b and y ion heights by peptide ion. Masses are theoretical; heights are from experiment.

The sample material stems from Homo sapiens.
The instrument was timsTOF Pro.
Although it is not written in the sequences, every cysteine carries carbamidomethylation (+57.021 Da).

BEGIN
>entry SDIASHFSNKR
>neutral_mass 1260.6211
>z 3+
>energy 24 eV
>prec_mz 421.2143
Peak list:
303.2139 292 [y2],
316.1503 380 [b3],
387.1874 484 [b4],
394.7117 366 [y6++],
417.2568 584 [y3],
438.2278 515 [y7++],
473.7463 999 [y8++],
504.2889 497 [y4],
530.2883 423 [y9++],
587.8018 567 [y10++],
651.3573 602 [y5],
758.3468 380 [b7],
788.4162 646 [y6],
875.4482 39 [y7],
946.4854 140 [y8]
END

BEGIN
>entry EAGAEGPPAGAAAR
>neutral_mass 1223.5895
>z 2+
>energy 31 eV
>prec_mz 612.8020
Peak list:
445.2518 522 [y5],
458.1881 976 [b5],
515.2096 538 [b6],
516.2889 379 [y6],
613.3416 272 [y7],
710.3944 999 [y8],
767.4159 787 [y9],
896.4584 538 [y10],
967.4955 545 [y11],
1024.5171 462 [y12]
END

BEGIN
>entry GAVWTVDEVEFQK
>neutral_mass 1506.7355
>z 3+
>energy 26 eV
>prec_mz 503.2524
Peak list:
275.1714 412 [y2],
422.2398 468 [y3],
515.2612 601 [b5],
551.2824 999 [y4],
614.3297 433 [b6],
894.4203 175 [y7],
993.4888 342 [y8],
1094.5364 238 [y9]
END

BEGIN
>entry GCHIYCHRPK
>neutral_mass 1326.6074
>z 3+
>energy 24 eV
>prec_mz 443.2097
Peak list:
244.1656 588 [y2],
269.1664 347 [y4++],
355.1183 397 [b3],
400.2667 248 [y3],
430.7134 638 [y6++],
468.2024 645 [b4],
487.2555 446 [y7++],
537.3256 716 [y4],
555.7849 999 [y8++],
631.2657 276 [b5],
697.3563 340 [y5],
860.4196 482 [y6]
END